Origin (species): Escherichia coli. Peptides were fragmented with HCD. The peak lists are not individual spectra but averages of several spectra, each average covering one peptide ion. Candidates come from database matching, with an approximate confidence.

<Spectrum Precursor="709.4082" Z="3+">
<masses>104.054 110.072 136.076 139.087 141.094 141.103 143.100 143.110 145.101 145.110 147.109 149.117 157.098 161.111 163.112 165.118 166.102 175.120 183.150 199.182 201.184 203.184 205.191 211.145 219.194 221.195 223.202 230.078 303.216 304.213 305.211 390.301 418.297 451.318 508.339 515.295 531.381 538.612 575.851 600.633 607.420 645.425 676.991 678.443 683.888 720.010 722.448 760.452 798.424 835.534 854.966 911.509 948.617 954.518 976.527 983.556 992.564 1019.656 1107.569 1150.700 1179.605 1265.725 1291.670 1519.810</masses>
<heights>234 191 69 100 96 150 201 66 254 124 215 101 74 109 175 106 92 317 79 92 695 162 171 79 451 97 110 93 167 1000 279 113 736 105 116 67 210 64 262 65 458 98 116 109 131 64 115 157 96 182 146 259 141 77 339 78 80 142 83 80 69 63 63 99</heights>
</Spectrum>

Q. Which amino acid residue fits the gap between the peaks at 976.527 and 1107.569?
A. Gap 131.042: methionine (M), residue mass 131.040.

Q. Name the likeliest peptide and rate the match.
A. [iTRAQ8plex]-LLNDTDMAIIDK[iTRAQ8plex]R
Posterior probability: 99%

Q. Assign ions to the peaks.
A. imm M (104.05), y1 (175.12), ND internal (230.08), y2++ (304.21), whole tag (305.21), a1 (390.30), b1 (418.30), b2 (531.38), y7++ (575.85), y2 (607.42), b3 (645.43), y9++ (683.89), y3 (722.45), b4 (760.45), y11++ (798.42), y4 (835.53), y12++ (854.97), y5 (948.62), b6 (976.53), y6 (1019.66), b7 (1107.57), y7 (1150.70), y8 (1265.73), b11 (1519.81)

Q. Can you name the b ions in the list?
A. b1, b2, b3, b4, b6, b7 and b11.